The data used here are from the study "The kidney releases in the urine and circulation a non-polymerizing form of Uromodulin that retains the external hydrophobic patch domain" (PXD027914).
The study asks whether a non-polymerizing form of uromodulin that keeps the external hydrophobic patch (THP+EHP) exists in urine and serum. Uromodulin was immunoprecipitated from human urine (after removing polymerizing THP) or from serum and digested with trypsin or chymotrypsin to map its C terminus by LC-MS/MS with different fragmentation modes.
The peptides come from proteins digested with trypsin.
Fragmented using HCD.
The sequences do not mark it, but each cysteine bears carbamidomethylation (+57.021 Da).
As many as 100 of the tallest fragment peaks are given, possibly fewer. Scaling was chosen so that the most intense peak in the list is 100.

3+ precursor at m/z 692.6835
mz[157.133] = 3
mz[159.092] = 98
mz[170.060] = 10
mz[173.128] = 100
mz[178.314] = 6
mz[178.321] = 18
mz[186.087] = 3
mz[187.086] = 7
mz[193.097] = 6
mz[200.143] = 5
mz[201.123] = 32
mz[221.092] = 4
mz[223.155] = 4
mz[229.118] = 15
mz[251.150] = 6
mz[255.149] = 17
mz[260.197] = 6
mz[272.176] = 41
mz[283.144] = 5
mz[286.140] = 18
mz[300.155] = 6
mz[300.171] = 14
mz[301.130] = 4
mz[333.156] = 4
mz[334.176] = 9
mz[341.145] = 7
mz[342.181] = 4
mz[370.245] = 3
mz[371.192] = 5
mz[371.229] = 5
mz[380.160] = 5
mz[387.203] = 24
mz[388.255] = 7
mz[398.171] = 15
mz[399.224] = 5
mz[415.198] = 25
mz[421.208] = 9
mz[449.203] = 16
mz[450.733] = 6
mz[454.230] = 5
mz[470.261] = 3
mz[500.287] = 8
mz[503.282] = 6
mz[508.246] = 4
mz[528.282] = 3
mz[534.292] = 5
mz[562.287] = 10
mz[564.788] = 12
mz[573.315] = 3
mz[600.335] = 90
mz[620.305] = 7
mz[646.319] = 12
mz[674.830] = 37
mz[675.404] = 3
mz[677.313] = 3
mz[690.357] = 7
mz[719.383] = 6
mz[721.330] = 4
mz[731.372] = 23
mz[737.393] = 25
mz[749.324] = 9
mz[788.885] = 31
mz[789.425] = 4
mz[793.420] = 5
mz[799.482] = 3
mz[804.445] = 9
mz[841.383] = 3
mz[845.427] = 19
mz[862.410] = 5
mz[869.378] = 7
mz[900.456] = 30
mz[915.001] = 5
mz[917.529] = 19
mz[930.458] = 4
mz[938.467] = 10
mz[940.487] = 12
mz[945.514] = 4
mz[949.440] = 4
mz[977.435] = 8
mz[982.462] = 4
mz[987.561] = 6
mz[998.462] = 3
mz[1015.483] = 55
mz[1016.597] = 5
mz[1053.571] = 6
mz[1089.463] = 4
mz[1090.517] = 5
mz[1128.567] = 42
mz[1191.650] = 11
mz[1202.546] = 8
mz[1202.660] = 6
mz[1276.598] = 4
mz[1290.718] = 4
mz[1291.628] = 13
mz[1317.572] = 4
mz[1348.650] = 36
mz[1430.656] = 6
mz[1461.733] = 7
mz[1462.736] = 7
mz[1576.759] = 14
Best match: SIWLDLGYIDYHPDQIK
P(correct): 99%
Not ruled out: none in contention
Formula: C98H142N22O28
Intensity explained: 73%
Bonds covered: 14 of 16
Measured neutral mass: 2075.029 Da
Peak labels: a2 = 173.128, imm. W = 159.092, y5 = 600.335, y8 = 1015.483, y9 = 1128.567, int IW-28 = 272.176, y11^2+ = 674.830, y11 = 1348.650, b2 = 201.123, y13^2+ = 788.885, y7 = 900.456, int WLD = 415.198, y6 = 737.393, b3 = 387.203, y12^2+ = 731.372, y14^2+ = 845.427, int DLG = 286.140, int DLGY = 449.203, int LD = 229.118, y13 = 1576.759, int IW = 300.171, y10 = 1291.628, y9^2+ = 564.788, y10^2+ = 646.319, y15^2+ = 938.467, int LGY = 334.176, b4 = 500.287, y12 isotope = 1462.736, y3 = 388.255, y12 = 1461.733, int PDQ = 341.145, y7^2+ = 450.733, y6-18 = 719.383, y2 = 260.197, y4 = 503.282, int GY-28 = 193.097, y3-17 = 371.229, int LDLG = 399.224, int PDQI = 454.230, y8^2+ = 508.246, int YH = 301.130, int GY = 221.092, y8-17 = 998.462, y3-18 = 370.245, int IWLD = 528.282